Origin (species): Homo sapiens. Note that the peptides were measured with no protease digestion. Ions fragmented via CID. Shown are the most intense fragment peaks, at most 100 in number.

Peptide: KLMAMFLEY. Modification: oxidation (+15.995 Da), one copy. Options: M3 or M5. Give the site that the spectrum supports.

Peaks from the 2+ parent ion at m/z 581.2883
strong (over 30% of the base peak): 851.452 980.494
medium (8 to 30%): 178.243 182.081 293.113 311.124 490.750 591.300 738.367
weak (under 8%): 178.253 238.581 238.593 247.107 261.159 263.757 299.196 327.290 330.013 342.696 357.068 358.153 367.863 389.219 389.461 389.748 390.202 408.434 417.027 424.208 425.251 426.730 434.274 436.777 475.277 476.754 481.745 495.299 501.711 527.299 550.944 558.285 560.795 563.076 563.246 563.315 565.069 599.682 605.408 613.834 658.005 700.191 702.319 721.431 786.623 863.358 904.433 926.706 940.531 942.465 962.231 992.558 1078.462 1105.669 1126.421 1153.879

So it is M3: KLM[Oxidation]AMFLEY. Ion(s) b3 at 389.219 and y5 at 702.319: match for M3, no match for M5.

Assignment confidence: 98%
Ions assigned:
182.081 → y1
261.159 → int. FL
293.113 → y2-H2O
311.124 → y2
389.219 → b3
390.202 → int. FLE
424.208 → y3
481.745 → b8-H2O^2+
490.750 → b8^2+
527.299 → b5-CH4SO
591.300 → b5
702.319 → y5
738.367 → b6
851.452 → b7
980.494 → b8